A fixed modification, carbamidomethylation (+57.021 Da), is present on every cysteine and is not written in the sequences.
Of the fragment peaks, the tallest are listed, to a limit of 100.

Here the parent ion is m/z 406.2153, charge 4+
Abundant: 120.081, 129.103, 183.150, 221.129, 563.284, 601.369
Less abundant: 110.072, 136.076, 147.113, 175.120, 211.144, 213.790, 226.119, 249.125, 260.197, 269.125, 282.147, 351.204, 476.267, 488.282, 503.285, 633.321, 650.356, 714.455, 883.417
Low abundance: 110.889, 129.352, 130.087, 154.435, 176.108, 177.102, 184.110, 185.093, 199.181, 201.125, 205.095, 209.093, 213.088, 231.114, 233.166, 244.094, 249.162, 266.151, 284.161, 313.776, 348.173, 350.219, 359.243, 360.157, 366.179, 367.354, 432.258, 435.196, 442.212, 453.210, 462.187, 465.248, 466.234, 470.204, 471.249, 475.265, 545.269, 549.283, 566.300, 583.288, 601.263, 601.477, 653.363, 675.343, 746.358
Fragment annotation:
y1 147.113
y3 470.204
y4 583.288
y5 746.358
y6 883.417
y6++ 442.212
y10++ 633.321
y11+++ 465.248
y1-H2O 129.103
y1-NH3 130.087
a2 201.125
immonium H 110.072
immonium Y 136.076
Potential peptides:
1. LDKPSVVHYICYK: 0.90
Modified residues: only the fixed ones | Elemental formula: C75H116N18O20S | Precursor mass error: -0.8 ppm | Share of listed intensity explained: 16% | Backbone bonds with an ion: 7 of 12 | Protein match: Lysosomal phospholipase A and acyltransferase precursor (pla2g15, A0AB13A862) | Protein positions: 58-70 | Protein's organism: Danio rerio

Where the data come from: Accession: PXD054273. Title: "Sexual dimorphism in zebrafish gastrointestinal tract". Sampled organism(s): Danio rerio. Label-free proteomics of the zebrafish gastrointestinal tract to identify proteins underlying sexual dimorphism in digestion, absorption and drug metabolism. The sample: material: gastrointestinal tract. The digesting enzyme was trypsin. Tandem mass spectra were obtained on Q Exactive HF by means of HCD fragmentation.